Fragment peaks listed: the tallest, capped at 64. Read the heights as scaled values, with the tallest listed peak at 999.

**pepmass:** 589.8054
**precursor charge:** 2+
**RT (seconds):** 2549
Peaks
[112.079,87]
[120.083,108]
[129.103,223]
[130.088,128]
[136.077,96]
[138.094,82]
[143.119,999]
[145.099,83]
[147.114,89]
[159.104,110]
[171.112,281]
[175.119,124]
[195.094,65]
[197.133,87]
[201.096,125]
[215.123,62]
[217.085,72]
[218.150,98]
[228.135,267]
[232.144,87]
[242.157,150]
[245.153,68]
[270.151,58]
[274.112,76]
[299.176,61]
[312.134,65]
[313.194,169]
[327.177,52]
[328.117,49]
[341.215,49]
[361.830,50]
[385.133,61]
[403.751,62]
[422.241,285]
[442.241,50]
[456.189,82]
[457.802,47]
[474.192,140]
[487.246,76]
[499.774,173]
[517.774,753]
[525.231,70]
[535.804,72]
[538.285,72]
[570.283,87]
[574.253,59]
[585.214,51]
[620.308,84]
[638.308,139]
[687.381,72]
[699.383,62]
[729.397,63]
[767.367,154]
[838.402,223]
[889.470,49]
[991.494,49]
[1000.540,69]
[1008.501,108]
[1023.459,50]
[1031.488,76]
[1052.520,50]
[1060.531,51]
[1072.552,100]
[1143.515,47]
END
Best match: AVGLAETDGFAK [almost certain]
Formula: C52H83N13O18 | Precursor mass error: -1.4 ppm | Intensity explained: 42% | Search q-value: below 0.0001 | Protein's organism: Corynebacterium glutamicum | Order taken from the database: A1-V2, T7-D8, G9-F10
Ions assigned: 147.114 = y1, 218.150 = y2, 422.241 = y4, 638.308 = y6, 767.367 = y7, 838.402 = y8, 1008.501 = y10, 171.112 = b2, 228.135 = b3, 341.215 = b4, 129.103 = y1-H2O, 130.088 = y1-NH3, 620.308 = y6-H2O, 143.119 = a2, 120.083 = immonium F

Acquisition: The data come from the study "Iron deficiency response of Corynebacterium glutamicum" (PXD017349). The origin of the sample is Corynebacterium glutamicum ATCC 13032. Digested with trypsin. Tandem mass spectra were obtained on TripleTOF 6600.